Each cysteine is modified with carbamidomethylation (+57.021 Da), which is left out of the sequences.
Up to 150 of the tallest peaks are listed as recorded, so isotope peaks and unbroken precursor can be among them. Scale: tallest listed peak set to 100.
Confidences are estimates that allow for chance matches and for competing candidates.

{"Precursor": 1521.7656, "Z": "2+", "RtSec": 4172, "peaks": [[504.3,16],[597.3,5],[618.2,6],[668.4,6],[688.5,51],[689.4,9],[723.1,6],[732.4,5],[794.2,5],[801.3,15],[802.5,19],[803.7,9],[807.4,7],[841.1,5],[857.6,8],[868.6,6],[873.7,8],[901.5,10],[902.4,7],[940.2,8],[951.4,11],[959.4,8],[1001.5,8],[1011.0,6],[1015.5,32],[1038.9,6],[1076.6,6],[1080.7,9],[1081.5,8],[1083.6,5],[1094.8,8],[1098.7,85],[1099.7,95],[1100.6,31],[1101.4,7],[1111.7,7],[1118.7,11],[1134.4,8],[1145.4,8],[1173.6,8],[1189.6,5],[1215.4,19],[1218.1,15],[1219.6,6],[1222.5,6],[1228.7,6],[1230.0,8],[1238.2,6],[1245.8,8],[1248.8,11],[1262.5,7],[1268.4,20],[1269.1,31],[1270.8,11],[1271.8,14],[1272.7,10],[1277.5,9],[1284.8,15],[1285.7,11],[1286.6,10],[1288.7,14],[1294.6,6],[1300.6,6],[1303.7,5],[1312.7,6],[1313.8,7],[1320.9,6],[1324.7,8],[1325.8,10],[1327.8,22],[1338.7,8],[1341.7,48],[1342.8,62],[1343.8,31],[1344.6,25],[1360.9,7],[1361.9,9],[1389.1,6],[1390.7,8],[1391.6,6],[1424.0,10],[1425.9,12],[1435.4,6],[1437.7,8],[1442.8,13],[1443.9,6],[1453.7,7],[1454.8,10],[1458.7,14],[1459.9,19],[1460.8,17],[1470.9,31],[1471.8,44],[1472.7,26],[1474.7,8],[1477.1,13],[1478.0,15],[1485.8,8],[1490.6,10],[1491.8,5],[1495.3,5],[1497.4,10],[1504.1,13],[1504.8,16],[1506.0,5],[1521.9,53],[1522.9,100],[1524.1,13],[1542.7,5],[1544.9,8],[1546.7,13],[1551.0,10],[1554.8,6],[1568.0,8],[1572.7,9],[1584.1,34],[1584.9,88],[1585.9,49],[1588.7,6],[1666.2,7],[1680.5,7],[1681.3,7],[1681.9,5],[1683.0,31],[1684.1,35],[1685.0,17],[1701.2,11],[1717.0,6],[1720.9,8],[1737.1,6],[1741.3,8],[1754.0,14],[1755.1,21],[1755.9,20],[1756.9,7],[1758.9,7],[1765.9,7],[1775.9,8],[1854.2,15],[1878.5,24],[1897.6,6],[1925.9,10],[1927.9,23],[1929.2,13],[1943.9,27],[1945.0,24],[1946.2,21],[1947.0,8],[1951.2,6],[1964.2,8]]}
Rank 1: AVGIDLGTTNSCVAVLEGGEPTVIAN[Deamidated]AEGAR (prob. 0.35)
Annotation: 802.5 y8, 803.7 y8 13C, 901.5 y9, 902.4 y9 13C, 1099.7 y11, 1100.6 y11 13C, 1189.6 b12, 1228.7 y12, 1270.8 b13-H2O, 1285.7 y13, 1286.6 y13 13C, 1288.7 b13, 1324.7 y14-H2O, 1341.7 b14-H2O, 1342.8 y14, 1343.8 y14 13C, 1453.7 y15-H2O, 1454.8 y15-NH3, 1458.7 b15, 1471.8 y15, 1472.7 y15 13C, 1554.8 b16-NH3, 1584.9 y16, 1585.9 y16 13C, 1684.1 y17, 1685.0 y17 13C, 1737.1 y18-H2O, 1755.1 y18, 1755.9 y18 13C, 1854.2 y19

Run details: Origin (species): Cutibacterium granulosum DSM 20700. Proteins were digested with trypsin. Instrument: Orbitrap Fusion Lumos (fragmentation by CID). Fragments were measured at unit resolution, so match them within 0.5 m/z.